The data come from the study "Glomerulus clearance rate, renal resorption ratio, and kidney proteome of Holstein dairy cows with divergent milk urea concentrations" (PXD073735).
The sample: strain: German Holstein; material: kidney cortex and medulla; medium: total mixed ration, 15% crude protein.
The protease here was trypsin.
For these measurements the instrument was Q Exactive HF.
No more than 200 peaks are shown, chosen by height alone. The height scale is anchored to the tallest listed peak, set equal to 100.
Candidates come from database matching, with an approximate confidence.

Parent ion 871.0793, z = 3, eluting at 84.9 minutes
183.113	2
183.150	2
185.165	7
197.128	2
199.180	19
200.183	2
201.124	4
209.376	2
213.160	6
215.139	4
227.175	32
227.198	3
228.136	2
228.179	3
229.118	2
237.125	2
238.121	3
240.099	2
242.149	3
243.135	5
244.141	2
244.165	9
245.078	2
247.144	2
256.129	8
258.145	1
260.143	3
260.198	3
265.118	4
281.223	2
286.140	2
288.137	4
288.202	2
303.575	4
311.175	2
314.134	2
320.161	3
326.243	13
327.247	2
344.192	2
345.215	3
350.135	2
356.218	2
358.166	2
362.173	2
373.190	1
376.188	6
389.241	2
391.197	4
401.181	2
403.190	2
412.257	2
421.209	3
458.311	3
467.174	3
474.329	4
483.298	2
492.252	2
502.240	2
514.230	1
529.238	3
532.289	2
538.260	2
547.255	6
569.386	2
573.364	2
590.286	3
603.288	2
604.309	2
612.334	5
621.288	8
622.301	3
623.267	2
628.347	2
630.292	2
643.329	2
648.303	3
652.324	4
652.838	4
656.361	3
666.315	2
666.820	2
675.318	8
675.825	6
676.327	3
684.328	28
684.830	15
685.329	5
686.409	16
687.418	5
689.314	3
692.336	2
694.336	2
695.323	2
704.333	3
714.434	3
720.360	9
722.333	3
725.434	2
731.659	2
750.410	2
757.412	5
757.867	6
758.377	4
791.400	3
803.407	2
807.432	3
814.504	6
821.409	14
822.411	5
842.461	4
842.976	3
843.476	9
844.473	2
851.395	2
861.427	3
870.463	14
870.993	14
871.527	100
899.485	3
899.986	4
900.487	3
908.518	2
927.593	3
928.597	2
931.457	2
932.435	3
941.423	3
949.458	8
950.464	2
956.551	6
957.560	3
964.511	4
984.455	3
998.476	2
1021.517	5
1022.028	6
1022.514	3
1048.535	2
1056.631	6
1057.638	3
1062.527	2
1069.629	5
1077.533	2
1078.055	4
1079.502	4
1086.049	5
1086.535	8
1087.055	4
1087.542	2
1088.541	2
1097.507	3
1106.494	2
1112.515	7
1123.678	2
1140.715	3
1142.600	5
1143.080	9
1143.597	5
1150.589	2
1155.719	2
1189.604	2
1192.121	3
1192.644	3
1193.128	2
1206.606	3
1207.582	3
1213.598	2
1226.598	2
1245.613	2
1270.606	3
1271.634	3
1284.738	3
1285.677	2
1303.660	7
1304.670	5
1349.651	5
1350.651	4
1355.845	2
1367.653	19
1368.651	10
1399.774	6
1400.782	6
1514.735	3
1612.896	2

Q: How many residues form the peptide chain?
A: 23 residues long.

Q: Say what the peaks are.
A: 244.165 [y2 +PK] | 345.215 [y3 +T] | 492.252 [y4 +M[Oxidation]] | 621.288 [y5 +E] | 720.360 [y6 +V] | 821.409 [y7 +T] | 949.458 [y8 +Q] | 1112.515 [y9 +Y] | 1213.598 [y10 +T] | 1270.606 [y11 +G] | 1367.653 [y12 +P] | 684.328 [y12(2+)] | 1514.735 [y13 +F] | 757.867 [y13(2+)] | 320.161 [b3 +GVY] | 421.209 [b4 +T] | 623.267 [b6 +SD] | 722.333 [b7 +V] | 1097.507 [b10 +FDL] | 603.288 [y5-H2O] | 656.361 [y6-CH4SO] | 757.412 [y7-CH4SO] | 803.407 [y7-H2O] | 931.457 [y8-H2O] | 932.435 [y8-NH3] | 1048.535 [y9-CH4SO] | 1206.606 [y11-CH4SO] | 1303.660 [y12-CH4SO] | 1349.651 [y12-H2O] | 675.318 [y12-H2O(2+)] | 403.190 [b4-H2O] | 704.333 [b7-H2O] | 851.395 [b8-H2O] | 1079.502 [b10-H2O] | 694.336 [a7] | 238.121 [internal-PGT-H2O] | 256.129 [internal-PGT] | 362.173 [internal-DVF] | 376.188 [internal-FDL] | 467.174 [internal-YTSD] | 547.255 [internal-PGTYQ] | 648.303 [internal-PGTYQT] | 675.825 [y12-H2O(2+)+i] | 676.327 [y12-H2O(2+)+2i] | 684.830 [y12(2+)+i] | 685.329 [y12(2+)+2i] | 822.411 [y7+i] | 950.464 [y8+i] | 1304.670 [y12-CH4SO+i] | 1350.651 [y12-H2O+i] | 1368.651 [y12+i]

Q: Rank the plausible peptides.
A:
1. GVYTSDVFDLFPGTYQTVEM[Oxidation]TPK, 99%

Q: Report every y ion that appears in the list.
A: y2, y3, y4, y5, y6, y7, y8, y9, y10, y11, y12 and y13.

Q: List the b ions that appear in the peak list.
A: b3, b4, b6, b7 and b10.